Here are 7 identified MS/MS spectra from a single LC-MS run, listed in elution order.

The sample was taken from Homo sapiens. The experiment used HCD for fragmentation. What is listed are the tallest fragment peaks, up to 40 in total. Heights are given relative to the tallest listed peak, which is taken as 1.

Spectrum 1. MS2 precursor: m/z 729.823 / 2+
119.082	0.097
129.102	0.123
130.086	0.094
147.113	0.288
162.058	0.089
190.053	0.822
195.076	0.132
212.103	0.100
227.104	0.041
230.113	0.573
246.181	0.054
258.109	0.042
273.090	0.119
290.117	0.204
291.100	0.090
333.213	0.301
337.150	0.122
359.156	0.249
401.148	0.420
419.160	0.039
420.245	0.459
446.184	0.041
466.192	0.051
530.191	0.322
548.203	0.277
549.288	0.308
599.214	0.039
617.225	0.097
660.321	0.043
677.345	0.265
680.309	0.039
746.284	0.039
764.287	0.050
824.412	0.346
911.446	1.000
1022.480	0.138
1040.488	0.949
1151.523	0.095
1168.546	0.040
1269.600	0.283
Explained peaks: 147.113 y1+ +K, 246.181 y2+ +V, 333.213 y3+ +S, 420.245 y4+ +S, 549.288 y5+ +E, 677.345 y6+ +Q, 824.412 y7+ +F, 911.446 y8+ +S, 1040.488 y9+ +E, 1168.546 y10+ +Q, 1269.600 y11+ +T, 190.053 b1+ +(+42.01)-M(+15.99), 291.100 b2+ +T, 419.160 b3+ +Q, 548.203 b4+ +E, 129.102 y1-H2O+, 130.086 y1-NH3+, 660.321 y6-NH3+, 1022.480 y9-H2O+, 1151.523 y10-NH3+, 227.104 b2-CH4SO+, 273.090 b2-H2O+, 401.148 b3-H2O+, 530.191 b4-H2O+, 617.225 b5-H2O+, 764.287 b6-H2O+, 162.058 a1+, 212.103 internal TQ-H2O, 230.113 internal TQ, 258.109 internal QE, 359.156 internal TQE, 446.184 internal TQES
What it could be: {"(+42.01)-M(+15.99)TQESFQESSVK": "99%"}
PTMs: acetylation on the N-terminus and oxidation on M1
Calculated mass: 1457.6344 Da
Cleavages seen: 11 of 11
Source protein: SUN domain-containing protein 2 (SUN2, Q9UH99)
Order not fixed by the main ion series: none

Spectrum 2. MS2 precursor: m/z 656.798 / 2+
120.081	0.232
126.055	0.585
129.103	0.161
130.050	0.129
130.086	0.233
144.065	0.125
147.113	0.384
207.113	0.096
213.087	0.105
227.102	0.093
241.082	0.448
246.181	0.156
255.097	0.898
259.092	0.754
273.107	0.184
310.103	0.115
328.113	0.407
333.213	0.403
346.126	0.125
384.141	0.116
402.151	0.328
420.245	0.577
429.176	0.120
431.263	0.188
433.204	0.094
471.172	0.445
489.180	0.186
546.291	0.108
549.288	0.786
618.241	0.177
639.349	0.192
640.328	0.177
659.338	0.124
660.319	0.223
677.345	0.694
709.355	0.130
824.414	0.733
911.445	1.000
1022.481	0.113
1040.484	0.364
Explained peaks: 147.113 y1+ +K, 246.181 y2+ +V, 333.213 y3+ +S, 420.245 y4+ +S, 549.288 y5+ +E, 677.345 y6+ +Q, 824.414 y7+ +F, 911.445 y8+ +S, 1040.484 y9+ +E, 129.103 y1-H2O+, 130.086 y1-NH3+, 659.338 y6-H2O+, 660.319 y6-NH3+, 1022.481 y9-H2O+, 120.081 imm F
What it could be: {"(+43.01)-TQESFQESSVK": "90%"}
PTMs: carbamylation on the N-terminus
Calculated mass: 1311.5943 Da
Cleavages seen: 9 of 10
Source protein: SUN domain-containing protein 2 (SUN2, Q9UH99)
Order not fixed by the main ion series: T1-Q2

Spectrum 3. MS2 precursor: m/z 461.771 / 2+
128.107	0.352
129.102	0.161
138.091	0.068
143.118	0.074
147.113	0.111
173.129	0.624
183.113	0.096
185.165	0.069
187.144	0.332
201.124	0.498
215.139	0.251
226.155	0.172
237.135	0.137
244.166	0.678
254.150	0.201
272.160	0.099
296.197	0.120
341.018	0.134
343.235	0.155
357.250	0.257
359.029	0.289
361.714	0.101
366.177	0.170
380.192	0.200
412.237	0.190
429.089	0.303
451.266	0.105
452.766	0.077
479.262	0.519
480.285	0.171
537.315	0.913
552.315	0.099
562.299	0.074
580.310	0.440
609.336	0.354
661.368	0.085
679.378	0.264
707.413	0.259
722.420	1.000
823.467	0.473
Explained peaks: 147.113 y1+ +K, 244.166 y2+ +P, 343.235 y3+ +V, 609.336 y5+ +EH, 722.420 y6+ +L, 361.714 y6++, 823.467 y7+ +T, 412.237 y7++, 201.124 b2+ +VT, 580.310 b5+ +LEH, 679.378 b6+ +V, 129.102 y1-H2O+, 226.155 y2-H2O+, 183.113 b2-H2O+, 296.197 b3-H2O+, 562.299 b5-H2O+, 661.368 b6-H2O+, 173.129 a2+, 552.315 a5+, 452.766 prec-H2O++, 187.144 internal TL-CO, 215.139 internal TL, 237.135 internal HV, 366.177 internal EHV, 380.192 internal LEH, 479.262 internal LEHV
What it could be: {"VTLEHVPK": "99%"}
PTMs: none
Calculated mass: 921.5284 Da
Cleavages seen: 6 of 7
Source protein: SUN domain-containing protein 2 (SUN2, Q9UH99)
Order not fixed by the main ion series: E4-H5

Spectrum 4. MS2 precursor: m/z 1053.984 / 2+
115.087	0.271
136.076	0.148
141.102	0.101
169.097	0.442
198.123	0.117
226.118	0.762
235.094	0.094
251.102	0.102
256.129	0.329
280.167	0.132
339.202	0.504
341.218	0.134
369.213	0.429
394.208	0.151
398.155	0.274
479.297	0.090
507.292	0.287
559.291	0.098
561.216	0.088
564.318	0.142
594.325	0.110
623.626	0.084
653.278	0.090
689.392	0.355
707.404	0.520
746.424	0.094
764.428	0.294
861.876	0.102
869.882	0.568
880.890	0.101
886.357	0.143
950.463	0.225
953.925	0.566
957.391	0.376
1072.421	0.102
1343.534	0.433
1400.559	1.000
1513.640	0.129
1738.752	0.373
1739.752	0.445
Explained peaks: 235.094 y2+ +SE, 398.155 y3+ +Y, 561.216 y4+ +Y, 886.357 y7+ +HTS, 957.391 y8+ +A, 1072.421 y9+ +D, 1343.534 y12+ +PSS, 1400.559 y13+ +G, 1513.640 y14+ +L, 1738.752 y16+ +PQ, 869.882 y16++, 953.925 y18++ +PA, 369.213 b4+, 594.325 b6+ +PQ, 707.404 b7+ +L, 764.428 b8+ +G, 280.167 b3-H2O+, 689.392 b7-H2O+, 746.424 b8-H2O+, 341.218 a4+, 141.102 internal PA-CO, 169.097 internal PA, 198.123 internal PQ-CO, 226.118 internal PQ, 251.102 internal SY, 256.129 internal SPA, 339.202 internal PQL, 394.208 internal PAPQ, 507.292 internal PAPQL, 136.076 imm Y, 1739.752 y16+ M+1
What it could be: {"LSPAPQLGPSSDAHTSYYSE": "99%"}
PTMs: none
Calculated mass: 2105.9542 Da
Cleavages seen: 11 of 19
Source protein: SUN domain-containing protein 2 (SUN2, Q9UH99)
Order not fixed by the main ion series: L1-S2, P3-A4, P5-Q6, P9-S11, H14-S16, S19-E20

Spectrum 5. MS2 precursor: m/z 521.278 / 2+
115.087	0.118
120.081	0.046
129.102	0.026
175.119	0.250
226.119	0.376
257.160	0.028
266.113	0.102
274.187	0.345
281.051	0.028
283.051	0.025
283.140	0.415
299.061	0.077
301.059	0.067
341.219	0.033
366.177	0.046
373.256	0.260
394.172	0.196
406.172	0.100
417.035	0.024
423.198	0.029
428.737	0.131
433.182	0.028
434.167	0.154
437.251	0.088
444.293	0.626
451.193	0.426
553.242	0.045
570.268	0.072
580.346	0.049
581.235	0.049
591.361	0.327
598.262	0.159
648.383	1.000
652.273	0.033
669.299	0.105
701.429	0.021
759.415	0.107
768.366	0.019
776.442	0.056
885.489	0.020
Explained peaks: 175.119 y1+ +R, 274.187 y2+ +V, 373.256 y3+ +V, 444.293 y4+ +A, 591.361 y5+ +F, 648.383 y6+ +G, 776.442 y7+ +Q, 437.251 y8++ +P, 266.113 b3+ +(-17.03)-QGP, 394.172 b4+ +Q, 451.193 b5+ +G, 598.262 b6+ +F, 669.299 b7+ +A, 768.366 b8+ +V, 257.160 y2-NH3+, 759.415 y7-NH3+, 428.737 y8-NH3++, 433.182 b5-H2O+, 434.167 b5-NH3+, 581.235 b6-NH3+, 652.273 b7-NH3+, 366.177 a4+, 423.198 a5+, 570.268 a6+, 226.119 internal PQ, 283.140 internal GPQ, 120.081 imm F
What it could be: {"(-17.03)-QGPQGFAVVR": "99%"}
PTMs: cyclisation to pyroglutamate on the N-terminus
Calculated mass: 1040.5403 Da
Cleavages seen: 8 of 9
Source protein: SUN domain-containing protein 2 (SUN2, Q9UH99)
Order not fixed by the main ion series: Q1-G2

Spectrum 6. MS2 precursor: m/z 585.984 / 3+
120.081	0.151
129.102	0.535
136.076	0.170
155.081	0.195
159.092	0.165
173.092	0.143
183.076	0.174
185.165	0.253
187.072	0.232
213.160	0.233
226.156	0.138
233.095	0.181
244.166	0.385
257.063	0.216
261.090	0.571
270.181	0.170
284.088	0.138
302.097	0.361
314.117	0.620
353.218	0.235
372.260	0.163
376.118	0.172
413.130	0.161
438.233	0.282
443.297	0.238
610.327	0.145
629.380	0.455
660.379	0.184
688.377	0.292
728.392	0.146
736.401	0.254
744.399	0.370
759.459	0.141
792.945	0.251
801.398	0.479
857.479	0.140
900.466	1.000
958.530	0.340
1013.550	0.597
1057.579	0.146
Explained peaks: 244.166 y2+ +PK, 372.260 y3+ +K, 443.297 y4+ +A, 629.380 y5+ +W, 744.399 y6+ +D, 857.479 y7+ +L, 958.530 y8+ +T, 736.401 y13++, 792.945 y14++ +I, 129.102 y1-H2O+, 226.156 y2-H2O+, 159.092 imm W
What it could be: {"(+42.01)-EIDGNKVTLDWAKPK": "90%"}
PTMs: acetylation on the N-terminus
Calculated mass: 1754.9203 Da
Cleavages seen: 9 of 14
Source protein: Nucleolin (NCL, P19338)
Order not fixed by the main ion series: D3-V7, P14-K15

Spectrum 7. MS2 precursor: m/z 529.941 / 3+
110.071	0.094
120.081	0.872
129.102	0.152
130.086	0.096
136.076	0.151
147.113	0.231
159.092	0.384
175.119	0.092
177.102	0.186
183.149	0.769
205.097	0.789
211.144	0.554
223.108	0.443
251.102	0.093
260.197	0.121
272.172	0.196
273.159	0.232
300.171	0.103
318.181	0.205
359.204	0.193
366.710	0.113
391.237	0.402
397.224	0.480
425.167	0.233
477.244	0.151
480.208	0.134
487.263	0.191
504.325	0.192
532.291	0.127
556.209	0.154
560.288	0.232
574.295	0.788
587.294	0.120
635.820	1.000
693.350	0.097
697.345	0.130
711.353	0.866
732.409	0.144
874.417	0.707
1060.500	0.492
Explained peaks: 175.119 y1+ +R, 272.172 y2+ +P, 359.204 y3+ +S, 487.263 y4+ +Q, 574.295 y5+ +S, 711.353 y6+ +H, 874.417 y7+ +Y, 1060.500 y8+ +W, 587.294 y9++ +L, 635.820 y10++ +P, 205.097 b2+ +FG, 318.181 b3+ +I, 693.350 y6-H2O+, 300.171 b3-H2O+, 397.224 b4-H2O+, 177.102 a2+, 183.149 internal IP-CO, 211.144 internal IP, 560.288 internal PLWY, 697.345 internal PLWYH, 110.071 imm H, 120.081 imm F, 136.076 imm Y, 159.092 imm W
What it could be: {"FGIPLWYHSQSPR": "99%"}
PTMs: none
Calculated mass: 1586.7994 Da
Cleavages seen: 11 of 12
Source protein: SUN domain-containing protein 2 (SUN2, Q9UH99)
Order not fixed by the main ion series: F1-G2